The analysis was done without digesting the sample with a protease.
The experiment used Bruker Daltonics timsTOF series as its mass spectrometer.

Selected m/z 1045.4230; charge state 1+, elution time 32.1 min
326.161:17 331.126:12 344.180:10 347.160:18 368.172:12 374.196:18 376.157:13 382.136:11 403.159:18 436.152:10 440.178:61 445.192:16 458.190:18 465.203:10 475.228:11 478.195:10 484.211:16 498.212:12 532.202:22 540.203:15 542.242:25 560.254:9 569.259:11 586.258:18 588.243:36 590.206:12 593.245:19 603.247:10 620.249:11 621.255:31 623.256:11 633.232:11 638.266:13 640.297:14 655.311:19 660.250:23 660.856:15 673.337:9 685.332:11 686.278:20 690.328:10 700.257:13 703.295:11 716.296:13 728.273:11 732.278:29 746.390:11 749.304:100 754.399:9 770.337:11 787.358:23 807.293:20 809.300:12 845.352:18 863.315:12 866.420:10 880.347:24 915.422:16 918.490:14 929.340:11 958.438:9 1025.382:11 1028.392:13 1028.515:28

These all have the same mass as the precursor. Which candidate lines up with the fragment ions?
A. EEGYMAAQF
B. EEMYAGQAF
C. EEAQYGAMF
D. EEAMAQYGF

It is C, EEAQYGAMF. Match counts for b and y ions: 2 for A, 3 for B, 8 for C and 5 for D.

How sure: 99%
Identified fragments: 749.304: b7+, 440.178: b4-H2O+, 588.243: y5+, 621.255: b5+, 732.278: b7-NH3+, 880.347: b8+, 787.358: y7+, 660.250: b6-H2O+, 458.190: b4+, 1028.392: p-NH3+, 716.296: y6+, 863.315: b8-NH3+, 368.172: y3+, 770.337: y7-NH3+, 603.247: b5-H2O+